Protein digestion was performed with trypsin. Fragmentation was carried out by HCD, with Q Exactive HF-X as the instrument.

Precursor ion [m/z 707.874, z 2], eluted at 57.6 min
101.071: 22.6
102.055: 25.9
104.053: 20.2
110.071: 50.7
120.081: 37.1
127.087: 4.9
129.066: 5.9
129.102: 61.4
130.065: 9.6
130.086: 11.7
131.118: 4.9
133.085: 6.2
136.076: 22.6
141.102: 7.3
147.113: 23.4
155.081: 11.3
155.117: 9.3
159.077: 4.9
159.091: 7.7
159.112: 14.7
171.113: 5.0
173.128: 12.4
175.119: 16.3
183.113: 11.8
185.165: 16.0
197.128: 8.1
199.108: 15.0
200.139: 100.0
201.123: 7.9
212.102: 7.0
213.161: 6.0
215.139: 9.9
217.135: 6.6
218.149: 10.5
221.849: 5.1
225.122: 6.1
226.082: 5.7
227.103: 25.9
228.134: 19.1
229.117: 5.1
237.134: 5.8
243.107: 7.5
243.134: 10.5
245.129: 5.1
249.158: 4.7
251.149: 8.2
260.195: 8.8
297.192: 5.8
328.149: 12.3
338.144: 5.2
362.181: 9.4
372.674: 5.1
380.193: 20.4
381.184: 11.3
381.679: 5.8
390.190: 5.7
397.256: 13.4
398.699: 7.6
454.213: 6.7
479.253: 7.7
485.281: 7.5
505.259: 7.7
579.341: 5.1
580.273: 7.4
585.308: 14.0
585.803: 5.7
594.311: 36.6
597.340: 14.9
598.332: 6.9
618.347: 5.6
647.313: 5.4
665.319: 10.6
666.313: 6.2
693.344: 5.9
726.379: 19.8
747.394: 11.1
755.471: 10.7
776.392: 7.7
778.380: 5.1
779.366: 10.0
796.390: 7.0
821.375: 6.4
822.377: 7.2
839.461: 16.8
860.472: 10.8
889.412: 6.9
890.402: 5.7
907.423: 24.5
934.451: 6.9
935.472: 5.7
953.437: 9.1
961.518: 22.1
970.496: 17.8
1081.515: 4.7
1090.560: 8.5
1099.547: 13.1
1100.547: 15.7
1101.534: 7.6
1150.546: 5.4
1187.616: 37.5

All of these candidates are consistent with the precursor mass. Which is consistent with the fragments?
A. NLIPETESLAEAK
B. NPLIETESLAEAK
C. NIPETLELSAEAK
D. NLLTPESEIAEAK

Answer: C
A count of matched b and y ions gives 7 for A, 6 for B, 11 for C and 6 for D.

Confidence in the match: 99%
Peak labels:
102.055	imm. E
129.102	y1-H2O
130.086	y1-NH3
147.113	y1
200.139	a2
201.123	y2-NH3
218.149	y2
228.134	b2
297.192	a3
328.149	internal PET
505.259	y5
585.308	y11-H2O^2
585.803	y11-NH3^2
594.311	y11^2
618.347	y6
747.394	y7
860.472	y8
961.518	y9
1090.560	y10
1187.616	y11
Looks chimeric with: ELHVGENQIEMLEAEHLK [z=3] - b2 243.134, y2 260.195, b3 380.193, y3 397.256, y6 726.379, b7 779.366, y7 839.461, b8 907.423, y8 970.496, y9 1099.547